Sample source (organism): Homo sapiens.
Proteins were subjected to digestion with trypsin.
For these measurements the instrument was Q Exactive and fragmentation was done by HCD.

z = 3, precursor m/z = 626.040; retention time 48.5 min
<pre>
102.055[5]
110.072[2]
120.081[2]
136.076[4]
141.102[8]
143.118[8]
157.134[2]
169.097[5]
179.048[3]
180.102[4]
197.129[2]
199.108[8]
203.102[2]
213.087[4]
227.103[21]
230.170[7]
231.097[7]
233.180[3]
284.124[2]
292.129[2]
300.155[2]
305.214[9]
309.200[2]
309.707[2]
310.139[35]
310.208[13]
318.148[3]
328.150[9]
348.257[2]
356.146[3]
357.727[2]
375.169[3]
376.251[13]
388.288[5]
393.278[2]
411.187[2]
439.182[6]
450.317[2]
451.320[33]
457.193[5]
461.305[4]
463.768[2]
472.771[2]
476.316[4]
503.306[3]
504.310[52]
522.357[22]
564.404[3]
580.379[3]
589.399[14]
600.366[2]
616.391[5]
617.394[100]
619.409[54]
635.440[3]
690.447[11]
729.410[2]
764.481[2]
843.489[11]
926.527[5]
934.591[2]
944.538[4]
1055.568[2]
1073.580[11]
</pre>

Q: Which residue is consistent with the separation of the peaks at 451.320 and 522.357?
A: Gap 71.037: alanine (A), residue mass 71.037.

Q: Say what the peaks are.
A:
451.320,y1 +K(+304.21)
522.357,y2 +A
619.409,y3 +P
310.208,y3++
690.447,y4 +A
376.251,b1 +(+304.21)-A
504.310,b2 +Q
617.394,b3 +L
843.489,b5 +PE
944.538,b6 +T
1073.580,b7 +E
600.366,b3-NH3
926.527,b6-H2O
1055.568,b7-H2O
348.257,a1
476.316,a2
589.399,a3
141.102,int(AP-CO)
169.097,int(AP)
199.108,int(PE-CO)
203.102,int(ET-CO)
213.087,int(ET-H2O)
227.103,int(PE)
231.097,int(ET)
310.139,int(PET-H2O)
328.150,int(PET)
457.193,int(PETE)
102.055,imm(E)
305.214,tag ion

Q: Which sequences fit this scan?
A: (+304.21)-AQLPETEIAPAK(+304.21) [99%]

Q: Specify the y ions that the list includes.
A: y1, y2, y3 and y4.

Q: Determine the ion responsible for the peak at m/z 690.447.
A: The signal at m/z 690.447 corresponds to y4, namely the last 4 residues (APAK), charge 1+.

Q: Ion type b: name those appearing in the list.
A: b1, b2, b3, b5, b6 and b7.